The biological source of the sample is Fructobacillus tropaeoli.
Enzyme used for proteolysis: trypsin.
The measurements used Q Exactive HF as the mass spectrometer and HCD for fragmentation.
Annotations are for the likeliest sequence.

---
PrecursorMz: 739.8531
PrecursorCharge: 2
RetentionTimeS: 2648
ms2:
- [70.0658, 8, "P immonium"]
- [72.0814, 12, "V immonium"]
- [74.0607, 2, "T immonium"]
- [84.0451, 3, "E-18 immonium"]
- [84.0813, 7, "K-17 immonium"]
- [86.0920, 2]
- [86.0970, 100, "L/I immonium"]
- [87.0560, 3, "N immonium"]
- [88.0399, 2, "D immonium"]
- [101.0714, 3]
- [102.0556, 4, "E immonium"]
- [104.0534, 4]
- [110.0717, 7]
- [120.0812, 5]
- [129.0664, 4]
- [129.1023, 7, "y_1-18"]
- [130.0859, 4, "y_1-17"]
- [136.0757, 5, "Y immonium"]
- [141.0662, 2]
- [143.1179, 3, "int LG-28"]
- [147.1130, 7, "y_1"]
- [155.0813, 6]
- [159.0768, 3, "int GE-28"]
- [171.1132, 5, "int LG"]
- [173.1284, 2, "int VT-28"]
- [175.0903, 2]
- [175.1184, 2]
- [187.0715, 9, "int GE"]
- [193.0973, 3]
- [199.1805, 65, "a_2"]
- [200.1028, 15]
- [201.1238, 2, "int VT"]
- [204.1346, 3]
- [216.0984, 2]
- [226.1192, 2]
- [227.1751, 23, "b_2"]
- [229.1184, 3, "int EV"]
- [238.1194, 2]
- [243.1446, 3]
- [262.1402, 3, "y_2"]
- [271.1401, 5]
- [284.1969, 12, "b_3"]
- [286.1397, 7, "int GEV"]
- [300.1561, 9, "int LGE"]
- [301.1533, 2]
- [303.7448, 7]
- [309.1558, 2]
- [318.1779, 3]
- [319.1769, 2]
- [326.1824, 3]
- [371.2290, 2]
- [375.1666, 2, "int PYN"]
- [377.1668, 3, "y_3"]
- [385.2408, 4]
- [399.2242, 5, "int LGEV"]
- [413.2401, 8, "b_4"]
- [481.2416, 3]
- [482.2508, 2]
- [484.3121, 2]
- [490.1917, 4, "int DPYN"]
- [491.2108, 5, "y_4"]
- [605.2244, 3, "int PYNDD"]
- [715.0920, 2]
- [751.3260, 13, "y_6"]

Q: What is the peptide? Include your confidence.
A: {"LLGEVTDPYNDDK": "firm"}

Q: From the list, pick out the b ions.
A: b2, b3 and b4.

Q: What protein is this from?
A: Uncharacterized protein (R53137_KAKDMLNK_01284, A0ABN9YWI2), residues 43 to 55; the same sequence is also encoded elsewhere (other genes: 1).